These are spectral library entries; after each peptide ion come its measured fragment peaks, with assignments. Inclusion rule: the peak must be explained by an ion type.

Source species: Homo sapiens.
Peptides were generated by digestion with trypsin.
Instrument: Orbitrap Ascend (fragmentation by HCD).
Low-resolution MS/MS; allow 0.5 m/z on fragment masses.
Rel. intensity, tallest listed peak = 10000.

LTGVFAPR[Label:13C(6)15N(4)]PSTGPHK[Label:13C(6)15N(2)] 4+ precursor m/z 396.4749
(155.17 1653) "y1"
(187.09 2092) "a2"
(215.07 945) "b2"
(254.13 1223) "b3-H2O"
(389.24 1030) "y3"
(497.85 6118) "y9++"
(533.25 2639) "y10++"
(547.32 1221) "y5"
(597.95 1917) "b12++ or y11-H2O++"
(606.67 10000) "y11++"
(656.46 1512) "y12++"
(684.79 1335) "y13++"
(731.46 1449) "y7"
(994.61 1157) "y9"
How sure: firm

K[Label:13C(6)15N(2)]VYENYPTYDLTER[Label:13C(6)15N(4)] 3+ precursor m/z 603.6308
(185.11 2946) "y1"
(415.14 4550) "y3"
(493.47 2146) "b8-H2O++"
(502.62 3759) "b8++ or y8++"
(511.28 3881) "b4-NH3 or y4-NH3"
(528.30 6557) "y4 or b4"
(625.33 4555) "b5-NH3 or y5-H2O"
(642.31 4487) "b5"
(643.38 10000) "y5"
(777.44 2372) "a6"
(788.42 2472) "b6-NH3 or y6-H2O"
(805.44 6527) "b6"
(806.46 8813) "y6"
(807.46 1723) "y6 isotope"
(907.48 7888) "y7"
(1004.53 6163) "y8"
(1005.52 1890) "y8 isotope"
How sure: firm

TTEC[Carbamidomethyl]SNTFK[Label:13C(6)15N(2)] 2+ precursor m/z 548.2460
(120.06 1329) "imm. F"
(137.11 4744) "y1-H2O"
(155.08 2059) "y1"
(175.17 4276) "a2"
(185.03 3351) "b2-H2O"
(203.04 2177) "b2"
(285.07 745) "y2-NH3"
(302.06 1283) "y2"
(314.02 845) "b3-H2O"
(385.22 1096) "y3-H2O"
(403.23 913) "y3"
(499.18 676) "y4-H2O"
(517.20 2886) "y4"
(539.30 2176) "precursor-H2O++"
(604.35 3806) "y5"
(764.35 6898) "y6"
(893.46 10000) "y7"
(994.49 995) "y8"
How sure: firm

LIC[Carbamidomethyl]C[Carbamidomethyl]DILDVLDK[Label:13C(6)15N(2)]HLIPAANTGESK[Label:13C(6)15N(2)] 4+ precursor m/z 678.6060
(199.15 3833) "a2"
(227.12 992) "b2"
(242.11 887) "y2"
(387.18 1216) "b3"
(428.16 597) "y4"
(441.70 6479) "y9++"
(529.27 999) "y5"
(623.36 689) "y12++"
(643.35 1274) "y6"
(662.26 1954) "b5"
(691.51 725) "y13++"
(714.41 2891) "y7"
(775.41 1267) "b6"
(785.48 2664) "y8"
(786.44 862) "y8 isotope"
(802.47 2266) "b13++"
(805.52 663) "y15++"
(829.20 2372) "y22+++"
(859.11 2383) "b14++"
(864.45 983) "y9-H2O"
(882.47 10000) "y9"
(883.44 1943) "y9 isotope"
(912.50 1232) "y17++"
(968.99 1290) "y18++"
(995.61 1034) "y10"
(1108.62 667) "y11"
How sure: firm

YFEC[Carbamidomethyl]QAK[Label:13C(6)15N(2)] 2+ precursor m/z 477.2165
(120.08 4224) "imm. F"
(155.15 1806) "y1"
(226.17 964) "y2"
(283.14 7590) "a2"
(311.12 1144) "b2"
(336.21 791) "y3-H2O"
(337.19 1636) "y3-NH3"
(354.16 1238) "y3"
(497.21 1731) "y4-NH3"
(514.25 4381) "y4"
(625.33 3116) "y5-H2O"
(643.36 10000) "y5"
(790.40 7694) "y6"
How sure: firm